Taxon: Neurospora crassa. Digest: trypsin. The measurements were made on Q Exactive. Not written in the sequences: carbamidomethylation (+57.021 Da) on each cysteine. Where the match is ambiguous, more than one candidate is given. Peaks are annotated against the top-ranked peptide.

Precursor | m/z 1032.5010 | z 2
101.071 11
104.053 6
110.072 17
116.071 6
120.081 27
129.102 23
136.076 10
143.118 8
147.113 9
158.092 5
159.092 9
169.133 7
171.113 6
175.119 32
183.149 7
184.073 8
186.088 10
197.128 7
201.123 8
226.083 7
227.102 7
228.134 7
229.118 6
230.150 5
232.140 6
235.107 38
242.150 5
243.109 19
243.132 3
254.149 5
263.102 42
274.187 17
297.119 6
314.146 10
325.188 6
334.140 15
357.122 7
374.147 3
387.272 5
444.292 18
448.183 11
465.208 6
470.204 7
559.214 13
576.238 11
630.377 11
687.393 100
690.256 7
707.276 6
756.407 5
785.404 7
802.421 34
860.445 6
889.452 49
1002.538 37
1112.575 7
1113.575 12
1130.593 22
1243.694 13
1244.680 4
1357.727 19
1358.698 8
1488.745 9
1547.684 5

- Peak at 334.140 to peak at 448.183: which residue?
  A difference of 114.043 is observed; it matches asparagine (N), residue mass 114.043.

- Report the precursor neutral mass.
  Mass (neutral) 2062.987 Da, computed as (m/z − 1.00728) × 2.

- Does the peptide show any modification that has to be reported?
  Yes, the peptide has deamidation on N12.

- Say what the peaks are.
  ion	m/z
y1	175.119
y2	274.187
y3	387.272
y4	444.292
y5	630.377
y6	687.393
y7	802.421
y8	889.452
y9	1002.538
y10	1130.593
y12	1357.727
b2	263.102
b3	334.140
b4	448.183
b5	576.238
b6	707.276
y1-NH3	158.092
y10-H2O	1112.575
y10-NH3	1113.575
b5-NH3	559.214
b6-NH3	690.256
a2	235.107
GI-CO internal	143.118
GI internal	171.113
AN internal	186.088
LS internal	201.123
NL internal	228.134
LQ internal	242.150
NQ internal	243.109
ANQ internal	314.146
NQM internal	374.147
immonium Q	101.071
immonium M	104.053
immonium F	120.081
immonium W	159.092

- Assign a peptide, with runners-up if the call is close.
  * DFANQMNLQLSN[Deamidated]GWGIVR [0.99]

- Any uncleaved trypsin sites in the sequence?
  Count: 0.

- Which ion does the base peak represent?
  m/z 687.393 is labelled y6, which refers to the last 6 residues (GWGIVR), charge 1+.